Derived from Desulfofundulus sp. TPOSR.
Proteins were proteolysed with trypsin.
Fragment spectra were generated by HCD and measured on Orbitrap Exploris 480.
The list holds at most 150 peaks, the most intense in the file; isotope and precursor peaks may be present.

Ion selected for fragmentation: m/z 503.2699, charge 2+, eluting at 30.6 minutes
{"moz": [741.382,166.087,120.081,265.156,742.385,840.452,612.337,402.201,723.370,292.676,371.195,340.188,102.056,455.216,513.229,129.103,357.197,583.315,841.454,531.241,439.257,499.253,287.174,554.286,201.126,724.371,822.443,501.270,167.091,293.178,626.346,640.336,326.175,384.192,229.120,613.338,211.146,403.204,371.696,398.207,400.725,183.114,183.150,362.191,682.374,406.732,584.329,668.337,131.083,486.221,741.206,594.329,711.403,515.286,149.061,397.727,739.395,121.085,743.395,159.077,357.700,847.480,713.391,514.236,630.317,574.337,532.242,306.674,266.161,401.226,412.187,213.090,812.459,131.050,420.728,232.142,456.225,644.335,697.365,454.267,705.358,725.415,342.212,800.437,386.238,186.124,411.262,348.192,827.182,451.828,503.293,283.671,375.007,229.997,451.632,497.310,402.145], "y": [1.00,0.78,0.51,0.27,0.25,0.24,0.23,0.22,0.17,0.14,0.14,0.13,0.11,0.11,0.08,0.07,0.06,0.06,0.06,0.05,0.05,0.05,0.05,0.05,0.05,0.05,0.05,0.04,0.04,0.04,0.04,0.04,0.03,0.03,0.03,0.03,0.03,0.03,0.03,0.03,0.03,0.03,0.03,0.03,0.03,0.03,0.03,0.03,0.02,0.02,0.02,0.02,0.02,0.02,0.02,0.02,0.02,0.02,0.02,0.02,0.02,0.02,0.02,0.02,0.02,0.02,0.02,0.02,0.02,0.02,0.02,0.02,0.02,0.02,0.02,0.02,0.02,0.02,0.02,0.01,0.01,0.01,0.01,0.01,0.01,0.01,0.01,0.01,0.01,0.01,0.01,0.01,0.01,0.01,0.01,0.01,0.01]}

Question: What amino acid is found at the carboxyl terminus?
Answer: The residue is phenylalanine (F).

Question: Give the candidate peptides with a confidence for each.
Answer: TGKDPLEVF
Match confidence: very strong, 99%
Next best: none found

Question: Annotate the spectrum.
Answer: 102.056 is imm(E), 120.081 is imm(F), 121.085 is imm(F) 13C, 131.083 is a2, 159.077 is b2, 166.087 is y1, 167.091 is y1 13C, 183.150 is internal-PL-CO, 186.124 is internal-GK, 201.126 is internal-EV-CO, 211.146 is internal-PL, 213.090 is internal-DP, 229.120 is internal-EV, 265.156 is y2, 266.161 is y2 13C, 287.174 is b3, 306.674 is b6^2, 326.175 is internal-DPL, 340.188 is internal-PLE, 362.191 is b7-H2O^2, 371.195 is b7^2, 371.696 is b7^2 13C, 384.192 is b4-H2O, 398.207 is internal-GKDP, 402.201 is b4, 403.204 is b4 13C, 420.728 is b8^2, 439.257 is internal-PLEV, 454.267 is internal-KDPL, 455.216 is internal-DPLE, 499.253 is b5, 594.329 is b6-H2O, 612.337 is b6, 613.338 is b6 13C, 713.391 is a7, 723.370 is b7-H2O, 724.371 is b7-H2O 13C, 741.382 is b7, 742.385 is b7 13C, 743.395 is b7 13C2, 812.459 is a8, 822.443 is b8-H2O, 840.452 is b8, 841.454 is b8 13C

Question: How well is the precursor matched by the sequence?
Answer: The m/z calculates to 503.2662, so the error is +7.3 ppm.